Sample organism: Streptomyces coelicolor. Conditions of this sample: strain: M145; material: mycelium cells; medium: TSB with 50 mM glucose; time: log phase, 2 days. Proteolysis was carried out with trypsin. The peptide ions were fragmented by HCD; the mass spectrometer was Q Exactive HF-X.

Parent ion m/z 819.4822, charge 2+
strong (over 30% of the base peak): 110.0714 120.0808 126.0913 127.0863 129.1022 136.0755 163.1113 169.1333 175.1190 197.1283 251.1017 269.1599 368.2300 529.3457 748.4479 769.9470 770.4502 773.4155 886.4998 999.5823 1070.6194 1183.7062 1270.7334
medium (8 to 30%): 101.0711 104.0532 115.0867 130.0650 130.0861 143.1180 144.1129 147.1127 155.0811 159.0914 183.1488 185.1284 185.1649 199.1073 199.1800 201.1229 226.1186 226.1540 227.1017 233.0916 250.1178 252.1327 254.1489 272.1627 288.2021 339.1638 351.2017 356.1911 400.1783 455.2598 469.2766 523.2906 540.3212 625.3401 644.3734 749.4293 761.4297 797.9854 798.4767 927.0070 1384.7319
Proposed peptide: VPK[Carbamyl]SLALLEDQLLR
Conf.: 0.90
Modifications: carbamylation on K3 | Precursor mass error: -0.8 ppm | Matched intensity: 54% | Organism: Streptomyces coelicolor | Observed mass: 1636.950 Da | Order taken from the database: Q11-L12
Annotation:
ion	m/z
y1	175.1190
y2	288.2021
y4	529.3457
y5	644.3734
y6	773.4155
y7	886.4998
y8	999.5823
y9	1070.6194
y10	1183.7062
y11	1270.7334
y13++	769.9470
b2	197.1283
b3	368.2300
b4	455.2598
y13-NH3++	761.4297
b3-NH3	351.2017
a2	169.1333
int(LA)	185.1284
int(SL)	201.1229
int(SLA-H2O)	254.1489
int(PK[Carbamyl])	269.1599
int(SLA)	272.1627
int(PK[Carbamyl]S)	356.1911
int(PK[Carbamyl]SL)	469.2766
immonium Q	101.0711
y13++ M+1	770.4502